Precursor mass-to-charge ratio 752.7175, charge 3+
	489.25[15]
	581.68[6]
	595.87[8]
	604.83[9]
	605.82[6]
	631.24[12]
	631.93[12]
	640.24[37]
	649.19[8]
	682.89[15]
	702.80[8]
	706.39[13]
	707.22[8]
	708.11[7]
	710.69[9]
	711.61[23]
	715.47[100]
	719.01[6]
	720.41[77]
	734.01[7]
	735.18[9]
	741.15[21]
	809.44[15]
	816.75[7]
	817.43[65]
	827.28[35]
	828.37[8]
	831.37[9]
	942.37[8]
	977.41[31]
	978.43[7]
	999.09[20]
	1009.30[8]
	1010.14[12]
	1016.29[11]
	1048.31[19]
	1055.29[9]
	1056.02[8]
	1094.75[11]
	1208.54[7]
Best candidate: THFKLSIPGLNAC(cam)PNC(cam)GELK (confident)
Modifications: carbamidomethylation on C13 and carbamidomethylation on C16 | Calculated mass: 2255.1191 Da | Error: +5.1 ppm | Backbone bonds with an ion: 6 of 19 | Taxon: Trichococcus patagoniensis | Residues whose order the peaks leave open: T1-I7, P8-L10, P14-E18, L19-K20
Peak labels: {"715.47": "y13^2", "720.41": "y6 or b13^2", "817.43": "y7", "640.24": "b12^2", "827.28": "b7", "977.41": "y8", "711.61": "b13-H2O^2", "999.09": "b18^2", "1048.31": "y9", "809.44": "b7-H2O", "489.25": "y8^2", "706.39": "y13-H2O^2", "1094.75": "b10", "604.83": "b11^2", "595.87": "b11-H2O^2", "828.37": "b7 iso1", "978.43": "y8 iso1", "1208.54": "b11", "581.68": "y10^2"}

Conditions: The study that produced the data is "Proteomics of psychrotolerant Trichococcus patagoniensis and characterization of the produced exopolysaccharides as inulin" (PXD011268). Sample organism: Trichococcus patagoniensis. Sample conditions: strain: DSM 18806T; material: cells; treatment: growth at 0 °C; extract: French press lysate, in-gel tryptic digest; fraction: gel slice d. Protein cleavage by trypsin. The fragmentation method was CID, and the measurements were made on LTQ Orbitrap. MS2 resolution: low (0.5 m/z tolerance).